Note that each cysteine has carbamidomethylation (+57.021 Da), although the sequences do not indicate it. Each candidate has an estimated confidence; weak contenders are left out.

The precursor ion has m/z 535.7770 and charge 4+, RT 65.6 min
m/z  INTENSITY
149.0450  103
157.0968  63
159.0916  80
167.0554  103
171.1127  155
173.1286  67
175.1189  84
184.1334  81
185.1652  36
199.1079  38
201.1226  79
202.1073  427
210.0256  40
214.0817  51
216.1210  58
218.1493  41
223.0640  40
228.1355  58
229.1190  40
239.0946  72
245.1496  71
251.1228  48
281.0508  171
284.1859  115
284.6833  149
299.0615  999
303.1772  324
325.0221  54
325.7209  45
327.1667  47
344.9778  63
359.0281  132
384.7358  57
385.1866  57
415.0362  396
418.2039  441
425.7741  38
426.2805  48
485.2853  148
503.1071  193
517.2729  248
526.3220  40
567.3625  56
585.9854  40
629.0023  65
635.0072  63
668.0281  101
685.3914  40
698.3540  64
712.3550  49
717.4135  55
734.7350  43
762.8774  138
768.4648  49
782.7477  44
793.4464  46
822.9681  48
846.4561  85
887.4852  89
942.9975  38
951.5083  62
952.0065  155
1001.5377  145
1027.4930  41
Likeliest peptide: TPWLDDKHVVFGEVVDGAR
Match confidence: good
Modified residues: none
Precursor mass error: +1.9 ppm
Share of listed intensity explained: 23%
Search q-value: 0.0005
From protein: peptidylprolyl isomerase (Esi_0197_0055, D8LHP1)
Species: Ectocarpus siliculosus
Observed mass: 2139.079 Da
Assigned peaks:
175.12 → y1
303.18 → y3
418.20 → y4
517.27 → y5
199.11 → b2
385.19 → b3
698.35 → b12++
762.88 → b13++
171.11 → a2
159.09 → imm(W)

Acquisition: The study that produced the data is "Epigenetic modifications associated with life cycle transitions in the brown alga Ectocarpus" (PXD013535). Derived from Ectocarpus siliculosus. The sample: strain: Ec32; material: histones from isolated nuclei; extract: acid-extracted histones, SDS-PAGE gel band, protease digest. The digestion used trypsin. Recorded with HCD fragmentation (instrument: Q Exactive HF-X).